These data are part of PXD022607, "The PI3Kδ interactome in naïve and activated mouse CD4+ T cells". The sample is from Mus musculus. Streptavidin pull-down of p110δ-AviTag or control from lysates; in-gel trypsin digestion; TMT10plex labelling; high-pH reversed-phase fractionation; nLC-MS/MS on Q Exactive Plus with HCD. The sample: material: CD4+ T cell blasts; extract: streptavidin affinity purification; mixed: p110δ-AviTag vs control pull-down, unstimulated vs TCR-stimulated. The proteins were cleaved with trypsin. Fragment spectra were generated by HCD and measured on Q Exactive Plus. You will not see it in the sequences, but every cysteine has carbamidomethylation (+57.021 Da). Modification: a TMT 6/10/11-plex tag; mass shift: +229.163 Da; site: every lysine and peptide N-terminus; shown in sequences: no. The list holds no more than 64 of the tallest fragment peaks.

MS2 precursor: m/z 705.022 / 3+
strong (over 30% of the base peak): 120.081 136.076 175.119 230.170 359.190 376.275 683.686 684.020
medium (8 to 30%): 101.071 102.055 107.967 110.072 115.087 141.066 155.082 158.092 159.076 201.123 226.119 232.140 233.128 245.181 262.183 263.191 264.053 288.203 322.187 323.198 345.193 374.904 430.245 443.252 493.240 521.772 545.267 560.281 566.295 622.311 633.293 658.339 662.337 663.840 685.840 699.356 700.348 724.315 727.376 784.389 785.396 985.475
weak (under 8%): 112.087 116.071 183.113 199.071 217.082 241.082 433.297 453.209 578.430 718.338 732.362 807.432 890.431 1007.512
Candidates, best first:
  SREDM(ox)IEAEQIIYDR - 90%
Modifications: oxidation on M5
Elemental formula: C86[13C]4H146N23[15N]O32S
Matched intensity: 45%
Cleavages seen: 6 of 14
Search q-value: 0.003
Order taken from the database: S1-D4, M5-E7, A8-E9, Q10-I11, Y13-D14
Fragment assignments: 101.071 immonium Q; 102.055 immonium E; 112.087 immonium R-NH3; 136.076 immonium Y; 158.092 y1-NH3; 175.119 y1; 230.170 tag ion; 359.190 b4 2+; 453.209 y3; 566.295 y4; 683.686 p-CH4SO 3+; 684.020 p-CH4SO 3+ M+1; 700.348 b4-NH3; 807.432 y6; 1007.512 y8